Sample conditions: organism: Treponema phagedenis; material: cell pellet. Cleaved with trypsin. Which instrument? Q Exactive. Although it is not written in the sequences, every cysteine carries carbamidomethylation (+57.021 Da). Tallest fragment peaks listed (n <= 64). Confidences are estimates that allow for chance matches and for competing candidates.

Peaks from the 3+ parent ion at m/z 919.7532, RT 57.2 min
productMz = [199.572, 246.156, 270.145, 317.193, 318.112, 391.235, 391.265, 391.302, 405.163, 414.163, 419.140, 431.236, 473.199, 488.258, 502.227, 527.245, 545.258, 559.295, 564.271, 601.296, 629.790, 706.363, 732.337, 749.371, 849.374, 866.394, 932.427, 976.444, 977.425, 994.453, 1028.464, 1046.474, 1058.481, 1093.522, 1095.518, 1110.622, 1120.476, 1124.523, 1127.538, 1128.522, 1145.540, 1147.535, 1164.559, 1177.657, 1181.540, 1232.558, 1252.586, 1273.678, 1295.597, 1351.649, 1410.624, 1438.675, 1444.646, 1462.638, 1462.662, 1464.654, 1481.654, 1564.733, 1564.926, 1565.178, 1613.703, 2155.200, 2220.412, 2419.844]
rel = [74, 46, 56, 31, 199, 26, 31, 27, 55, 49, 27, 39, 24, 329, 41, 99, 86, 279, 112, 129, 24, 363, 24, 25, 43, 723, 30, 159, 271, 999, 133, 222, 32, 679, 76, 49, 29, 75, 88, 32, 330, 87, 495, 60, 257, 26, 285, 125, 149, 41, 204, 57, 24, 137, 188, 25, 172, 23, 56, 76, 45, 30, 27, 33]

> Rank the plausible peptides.
ETSNIKDGSNVMADMAVQCFAGNAAR, 99%

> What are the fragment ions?
y2 (246.156); y3 (317.193); y4 (431.236); y5 (488.258); y6 (559.295); y7 (706.363); y8 (866.394); y9 (994.453); y10 (1093.522); y11 (1164.559); y12 (1295.597); y13 (1410.624); y14 (1481.654); b5 (545.258); b9 (932.427); b10 (1046.474); b11 (1145.540); b14 (1462.638); y8-NH3 (849.374); y9-NH3 (977.425); y11-NH3 (1147.535); y14-H2O²⁺ (732.337); b4-H2O (414.163); b5-H2O (527.245); b10-H2O (1028.464); b11-H2O (1127.538); b11-NH3 (1128.522); b11-H2O²⁺ (564.271); b12-H2O²⁺ (629.790); b14-H2O (1444.646); int. MAD (318.112)

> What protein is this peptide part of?
Urocanate hydratase (hutU, A0A0B7GRK8, Treponema phagedenis), residues 551 to 576.

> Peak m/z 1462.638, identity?
Identity of m/z 1462.638: b14 - the first 14 residues (ETSNIKDGSNVMAD), charge 1+.